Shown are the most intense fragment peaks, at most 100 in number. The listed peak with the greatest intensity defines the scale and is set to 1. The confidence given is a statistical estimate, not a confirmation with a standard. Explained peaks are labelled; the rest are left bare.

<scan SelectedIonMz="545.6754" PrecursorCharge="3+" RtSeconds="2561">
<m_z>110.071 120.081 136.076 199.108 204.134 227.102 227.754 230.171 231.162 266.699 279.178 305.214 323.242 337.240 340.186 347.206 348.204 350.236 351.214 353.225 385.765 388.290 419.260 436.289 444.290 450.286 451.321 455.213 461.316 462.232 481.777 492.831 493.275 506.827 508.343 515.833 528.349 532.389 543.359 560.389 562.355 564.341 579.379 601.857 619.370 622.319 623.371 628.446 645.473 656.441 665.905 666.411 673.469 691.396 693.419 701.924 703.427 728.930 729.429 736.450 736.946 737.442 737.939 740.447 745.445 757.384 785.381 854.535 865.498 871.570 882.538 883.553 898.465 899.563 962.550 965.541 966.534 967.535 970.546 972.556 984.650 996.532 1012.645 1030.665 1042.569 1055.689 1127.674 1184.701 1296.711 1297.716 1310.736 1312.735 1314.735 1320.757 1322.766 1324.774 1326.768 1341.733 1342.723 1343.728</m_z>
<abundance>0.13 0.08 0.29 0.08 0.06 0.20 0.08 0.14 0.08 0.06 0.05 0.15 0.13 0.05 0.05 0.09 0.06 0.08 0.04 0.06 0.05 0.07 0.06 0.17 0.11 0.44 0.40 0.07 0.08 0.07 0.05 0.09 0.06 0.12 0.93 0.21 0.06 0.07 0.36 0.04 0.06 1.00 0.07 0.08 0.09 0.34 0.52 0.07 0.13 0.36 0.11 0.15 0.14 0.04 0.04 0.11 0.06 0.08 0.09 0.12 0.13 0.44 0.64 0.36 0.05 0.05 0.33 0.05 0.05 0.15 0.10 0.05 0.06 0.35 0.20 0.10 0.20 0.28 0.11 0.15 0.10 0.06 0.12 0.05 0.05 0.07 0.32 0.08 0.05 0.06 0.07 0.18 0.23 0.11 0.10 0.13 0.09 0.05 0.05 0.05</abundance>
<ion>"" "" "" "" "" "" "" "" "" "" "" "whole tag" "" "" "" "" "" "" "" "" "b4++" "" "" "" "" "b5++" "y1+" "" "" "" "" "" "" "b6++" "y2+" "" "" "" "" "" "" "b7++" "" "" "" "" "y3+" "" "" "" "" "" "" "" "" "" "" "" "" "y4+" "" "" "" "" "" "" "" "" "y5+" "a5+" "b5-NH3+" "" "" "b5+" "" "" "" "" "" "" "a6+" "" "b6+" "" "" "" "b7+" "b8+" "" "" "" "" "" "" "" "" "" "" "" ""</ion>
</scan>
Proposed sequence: [TMTpro]-IRT[Dehydrated]IELDGK[TMTpro]
P(correct): 0.75
Could also be: [TMTpro]-RIT[Dehydrated]IELDGK[TMTpro], probability 0.10; none of these, probability 0.15
Precursor neutral mass: 1634.004 Da

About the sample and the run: The sample was obtained from Homo sapiens. The sample: material: cells. Digestion of the proteins employed trypsin. Fragment ions were generated by HCD.